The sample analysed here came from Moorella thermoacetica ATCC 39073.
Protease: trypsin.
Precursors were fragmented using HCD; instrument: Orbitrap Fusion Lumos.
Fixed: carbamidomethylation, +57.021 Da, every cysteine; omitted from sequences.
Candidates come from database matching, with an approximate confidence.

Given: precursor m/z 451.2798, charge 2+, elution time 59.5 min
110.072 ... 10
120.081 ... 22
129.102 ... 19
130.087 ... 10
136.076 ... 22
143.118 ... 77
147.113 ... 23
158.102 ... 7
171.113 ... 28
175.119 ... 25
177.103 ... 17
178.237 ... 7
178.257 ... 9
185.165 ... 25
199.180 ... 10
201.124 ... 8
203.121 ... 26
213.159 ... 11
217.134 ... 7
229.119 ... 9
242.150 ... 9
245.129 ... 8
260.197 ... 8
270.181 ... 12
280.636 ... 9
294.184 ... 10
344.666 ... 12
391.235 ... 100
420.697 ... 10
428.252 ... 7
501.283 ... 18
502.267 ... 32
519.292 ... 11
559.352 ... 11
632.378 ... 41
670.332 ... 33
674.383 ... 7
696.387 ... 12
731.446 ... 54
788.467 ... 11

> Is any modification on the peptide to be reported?
No, none to report.

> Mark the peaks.
120.08 imm F; 129.10 y1-H2O; 130.09 y1-NH3; 143.12 a2; 147.11 y1; 171.11 b2; 185.17 int LV-CO; 213.16 int LV; 217.13 int PF-CO; 242.15 int IQ; 245.13 int PF; 270.18 b3; 294.18 y2; 391.24 y3; 501.28 y4-H2O; 502.27 y4-NH3; 519.29 y4; 632.38 y5; 731.45 y6

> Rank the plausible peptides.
{"GLVIQPFK": "99%"}

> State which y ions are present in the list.
y1, y2, y3, y4, y5 and y6.

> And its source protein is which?
Cobyrinate a,c-diamide synthase (cobB_2, A0AAC9HIP5, Neomoorella thermoacetica), residues 29 to 36 (not unique: other genes encoding it, 1).

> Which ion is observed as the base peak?
Peak m/z 391.235 -> y3: the last 3 residues (PFK), charge 1+.